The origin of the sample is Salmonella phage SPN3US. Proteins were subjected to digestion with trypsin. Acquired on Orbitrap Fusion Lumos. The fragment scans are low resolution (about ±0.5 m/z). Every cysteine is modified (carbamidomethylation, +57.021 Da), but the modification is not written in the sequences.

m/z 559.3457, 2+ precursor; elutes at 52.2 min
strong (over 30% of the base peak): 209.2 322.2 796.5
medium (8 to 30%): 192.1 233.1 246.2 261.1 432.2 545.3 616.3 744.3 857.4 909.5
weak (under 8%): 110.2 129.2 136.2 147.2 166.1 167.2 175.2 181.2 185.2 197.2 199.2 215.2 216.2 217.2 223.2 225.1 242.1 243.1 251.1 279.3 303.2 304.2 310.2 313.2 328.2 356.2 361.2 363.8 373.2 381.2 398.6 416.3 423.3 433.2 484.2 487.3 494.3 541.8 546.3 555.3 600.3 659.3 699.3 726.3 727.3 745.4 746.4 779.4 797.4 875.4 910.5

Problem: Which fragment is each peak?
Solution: 110.2 is imm H, 175.2 is y1, 181.2 is a2, 192.1 is b2-NH3, 209.2 is b2, 303.2 is y2, 304.2 is b3-H2O, 322.2 is b3, 416.3 is y3, 487.3 is y4, 600.3 is y5, 699.3 is y6, 779.4 is y7-NH3, 796.5 is y7, 909.5 is y8, 910.5 is y8 isotope

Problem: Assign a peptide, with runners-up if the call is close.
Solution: AHLPVLAIQR (prob. 99%)

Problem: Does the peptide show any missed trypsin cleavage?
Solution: None.

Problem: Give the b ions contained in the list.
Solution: b2 and b3.

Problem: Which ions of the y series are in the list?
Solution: y1, y2, y3, y4, y5, y6, y7 and y8.